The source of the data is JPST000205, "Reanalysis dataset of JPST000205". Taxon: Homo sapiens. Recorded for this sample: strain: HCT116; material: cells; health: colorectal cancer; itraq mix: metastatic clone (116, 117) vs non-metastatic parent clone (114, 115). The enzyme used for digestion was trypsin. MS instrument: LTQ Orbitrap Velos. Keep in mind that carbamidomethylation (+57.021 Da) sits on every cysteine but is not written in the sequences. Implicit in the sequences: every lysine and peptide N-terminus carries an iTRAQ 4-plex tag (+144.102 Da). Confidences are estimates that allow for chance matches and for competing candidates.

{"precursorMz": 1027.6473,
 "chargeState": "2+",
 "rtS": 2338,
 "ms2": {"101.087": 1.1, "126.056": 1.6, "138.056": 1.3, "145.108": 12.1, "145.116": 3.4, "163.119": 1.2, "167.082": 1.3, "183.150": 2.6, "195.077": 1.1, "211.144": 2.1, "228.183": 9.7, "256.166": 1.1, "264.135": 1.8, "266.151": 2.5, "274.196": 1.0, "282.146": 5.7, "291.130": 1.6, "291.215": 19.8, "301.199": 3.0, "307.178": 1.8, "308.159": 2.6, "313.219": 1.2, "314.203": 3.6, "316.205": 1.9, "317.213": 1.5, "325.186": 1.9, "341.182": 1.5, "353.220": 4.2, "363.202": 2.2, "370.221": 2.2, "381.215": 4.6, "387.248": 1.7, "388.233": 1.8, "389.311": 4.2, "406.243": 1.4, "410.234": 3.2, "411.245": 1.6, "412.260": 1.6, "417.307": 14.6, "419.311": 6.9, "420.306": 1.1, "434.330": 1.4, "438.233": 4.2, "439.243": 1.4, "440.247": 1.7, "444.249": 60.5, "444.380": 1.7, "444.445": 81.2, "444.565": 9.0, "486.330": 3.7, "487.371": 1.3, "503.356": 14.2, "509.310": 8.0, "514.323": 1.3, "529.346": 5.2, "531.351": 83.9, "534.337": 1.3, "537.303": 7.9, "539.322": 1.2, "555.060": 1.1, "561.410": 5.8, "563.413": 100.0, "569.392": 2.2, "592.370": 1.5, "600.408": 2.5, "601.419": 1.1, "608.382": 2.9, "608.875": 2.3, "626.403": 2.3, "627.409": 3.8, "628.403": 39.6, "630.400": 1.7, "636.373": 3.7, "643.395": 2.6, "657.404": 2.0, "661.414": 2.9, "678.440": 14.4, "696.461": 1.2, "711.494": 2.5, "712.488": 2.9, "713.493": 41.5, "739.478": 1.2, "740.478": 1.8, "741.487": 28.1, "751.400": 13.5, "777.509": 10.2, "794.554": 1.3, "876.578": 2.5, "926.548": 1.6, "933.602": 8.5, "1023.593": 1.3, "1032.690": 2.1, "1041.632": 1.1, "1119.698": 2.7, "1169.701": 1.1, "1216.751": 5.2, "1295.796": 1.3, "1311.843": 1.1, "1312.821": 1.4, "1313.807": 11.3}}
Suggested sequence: KNPLPPSVGVVDKK
Estimated probability: 99%
Modified residues: only the fixed ones
Calculated mass: 2053.2747 Da
Precursor mass error: +2.6 ppm
Bonds covered: 12 of 13
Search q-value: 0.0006
From protein: SERPINE1 mRNA-binding protein 1 (SERBP1, Q8NC51)
Taxon: Homo sapiens
Observed mass: 2053.280 Da
Order taken from the database: S7-V8
Interpreted peaks:
* 183.150 = int(PL-28)
* 211.144 = int(PL)
* 256.166 = int(VGV)
* 264.135 = int(PPS-18)
* 282.146 = int(PPS)
* 291.215 = y1
* 325.186 = int(NPL)
* 341.182 = int(PSVG)
* 381.215 = int(PPSV)
* 388.233 = int(DK)
* 389.311 = a1
* 417.307 = b1
* 438.233 = int(PPSVG)
* 503.356 = a2
* 514.323 = b2-17
* 531.351 = b2
* 537.303 = int(PPSVGV)
* 539.322 = int(PSVGVV)
* 563.413 = y2
* 600.408 = a3
* 608.875 = y9^2+
* 628.403 = b3
* 657.404 = y10^2+
* 661.414 = y3-17
* 678.440 = y3
* 713.493 = a4
* 741.487 = b4
* 777.509 = y4
* 876.578 = y5
* 933.602 = y6
* 1119.698 = y8
* 1216.751 = y9
* 1295.796 = y10-18
* 1313.807 = y10